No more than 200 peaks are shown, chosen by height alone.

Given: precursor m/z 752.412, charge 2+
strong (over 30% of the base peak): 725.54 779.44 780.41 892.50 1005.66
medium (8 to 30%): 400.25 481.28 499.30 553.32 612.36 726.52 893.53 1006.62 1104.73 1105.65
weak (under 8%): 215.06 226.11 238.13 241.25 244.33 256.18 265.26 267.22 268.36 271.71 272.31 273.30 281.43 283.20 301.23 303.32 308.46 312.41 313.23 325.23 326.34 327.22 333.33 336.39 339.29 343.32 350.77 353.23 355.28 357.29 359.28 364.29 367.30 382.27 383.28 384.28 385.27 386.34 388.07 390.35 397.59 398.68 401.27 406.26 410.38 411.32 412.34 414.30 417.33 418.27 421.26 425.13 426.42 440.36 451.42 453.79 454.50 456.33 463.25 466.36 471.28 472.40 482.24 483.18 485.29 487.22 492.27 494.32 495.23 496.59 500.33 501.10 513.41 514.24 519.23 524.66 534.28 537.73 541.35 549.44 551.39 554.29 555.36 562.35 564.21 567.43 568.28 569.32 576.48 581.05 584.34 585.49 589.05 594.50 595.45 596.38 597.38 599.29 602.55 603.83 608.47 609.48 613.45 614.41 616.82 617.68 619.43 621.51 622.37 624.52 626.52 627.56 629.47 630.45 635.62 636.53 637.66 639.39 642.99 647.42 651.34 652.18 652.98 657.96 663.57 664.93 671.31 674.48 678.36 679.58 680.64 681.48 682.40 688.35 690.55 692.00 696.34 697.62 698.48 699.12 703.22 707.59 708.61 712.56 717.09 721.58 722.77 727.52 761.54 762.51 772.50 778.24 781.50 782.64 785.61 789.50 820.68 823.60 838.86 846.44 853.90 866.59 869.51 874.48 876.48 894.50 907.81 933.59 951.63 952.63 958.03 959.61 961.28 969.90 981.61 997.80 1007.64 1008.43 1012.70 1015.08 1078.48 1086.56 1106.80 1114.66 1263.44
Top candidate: VGDKVLLPEYGGTR (prob. 99%)
Modified residues: none; Molecular formula: C67H110N18O21; Calculated mass: 1502.8093 Da; Intensity explained: 73%; Order taken from the database: V1-D3, P8-E9, Y10-R14
Interpreted peaks:
  382.27 b(4)-H2O
  400.25 b(4)
  401.27 b(4) isotope
  471.28 a(5)
  481.28 b(5)-H2O
  499.30 b(5)
  500.33 b(5) isotope
  553.32 y(5)
  554.29 y(5) isotope
  584.34 a(6)
  594.50 b(6)-H2O
  612.36 b(6)
  613.45 b(6) isotope
  616.82 y(11)^2+
  707.59 b(7)-H2O
  708.61 b(7)-H2O isotope
  725.54 b(7)
  726.52 b(7) isotope
  779.44 y(7)
  780.41 y(7) isotope
  892.50 y(8)
  893.53 y(8) isotope
  951.63 b(9)
  1005.66 y(9)
  1006.62 y(9) isotope
  1104.73 y(10)
  1105.65 y(10) isotope

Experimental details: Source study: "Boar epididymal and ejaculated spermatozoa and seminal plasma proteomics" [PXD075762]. The analysed material came from Sus scrofa domesticus. Experimental condition: strain: Pietrain; material: epididymal spermatozoa; health: mature fertile; fraction: gel band 19; extract: SDS extraction, SDS-PAGE in-gel tryptic digest. The digesting enzyme was trypsin. The fragmentation method was CID, and the measurements were made on LTQ Orbitrap Velos. Expect fragment mass errors of up to 0.5 m/z.